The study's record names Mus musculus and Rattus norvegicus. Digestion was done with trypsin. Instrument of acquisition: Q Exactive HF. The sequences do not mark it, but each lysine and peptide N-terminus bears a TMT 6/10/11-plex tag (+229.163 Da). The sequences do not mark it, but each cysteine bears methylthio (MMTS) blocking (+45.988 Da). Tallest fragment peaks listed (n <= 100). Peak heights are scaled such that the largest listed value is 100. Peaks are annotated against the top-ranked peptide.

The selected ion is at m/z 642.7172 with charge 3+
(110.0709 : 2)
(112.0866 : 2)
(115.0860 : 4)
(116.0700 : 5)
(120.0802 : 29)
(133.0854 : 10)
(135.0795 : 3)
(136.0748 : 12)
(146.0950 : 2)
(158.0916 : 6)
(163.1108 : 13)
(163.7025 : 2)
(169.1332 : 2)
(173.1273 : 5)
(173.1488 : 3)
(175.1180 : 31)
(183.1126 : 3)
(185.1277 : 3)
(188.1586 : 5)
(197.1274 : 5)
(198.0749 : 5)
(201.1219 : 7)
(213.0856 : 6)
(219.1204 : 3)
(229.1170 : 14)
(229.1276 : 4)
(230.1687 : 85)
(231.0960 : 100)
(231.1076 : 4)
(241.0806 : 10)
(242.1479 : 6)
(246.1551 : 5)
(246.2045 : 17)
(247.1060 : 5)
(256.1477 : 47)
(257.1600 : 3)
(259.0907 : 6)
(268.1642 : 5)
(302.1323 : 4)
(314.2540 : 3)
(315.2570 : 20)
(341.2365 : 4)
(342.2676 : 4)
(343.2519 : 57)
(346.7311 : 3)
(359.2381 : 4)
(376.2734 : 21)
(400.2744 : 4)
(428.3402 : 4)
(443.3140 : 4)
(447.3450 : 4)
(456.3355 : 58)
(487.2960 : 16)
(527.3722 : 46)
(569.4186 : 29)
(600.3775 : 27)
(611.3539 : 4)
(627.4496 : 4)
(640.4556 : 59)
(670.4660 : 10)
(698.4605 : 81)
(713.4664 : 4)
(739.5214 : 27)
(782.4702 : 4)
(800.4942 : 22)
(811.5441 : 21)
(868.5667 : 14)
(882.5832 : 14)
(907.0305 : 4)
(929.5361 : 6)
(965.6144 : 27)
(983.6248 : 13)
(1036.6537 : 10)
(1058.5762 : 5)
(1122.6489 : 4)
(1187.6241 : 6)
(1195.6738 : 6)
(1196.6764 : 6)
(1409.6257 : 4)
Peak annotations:
175.1180 → y(1)
246.1551 → y(2)
359.2381 → y(3)
487.2960 → y(4)
600.3775 → y(5)
713.4664 → y(6)
800.4942 → y(7)
929.5361 → y(8)
1058.5762 → y(9)
1187.6241 → y(10)
343.2519 → b(1)
456.3355 → b(2)
527.3722 → b(3)
640.4556 → b(4)
739.5214 → b(5)
868.5667 → b(6)
158.0916 → y(1)-NH3
229.1276 → y(2)-NH3
1195.6738 → b(9)-H2O
315.2570 → a(1)
428.3402 → a(2)
112.0866 → R-NH3 immonium
230.1687 → tag ion
1196.6764 → b(9)-H2O M+1
Best hit: ILALVEEESILQLAR [secure, 99%]
Elemental formula: C84[13C]4H153N20[15N]O26
Calculated mass: 1925.1400 Da
Precursor mass error: -5.3 ppm
Share of listed intensity explained: 45%
Bonds covered: 14 of 14
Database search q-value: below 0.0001
Stretches of unproven order: none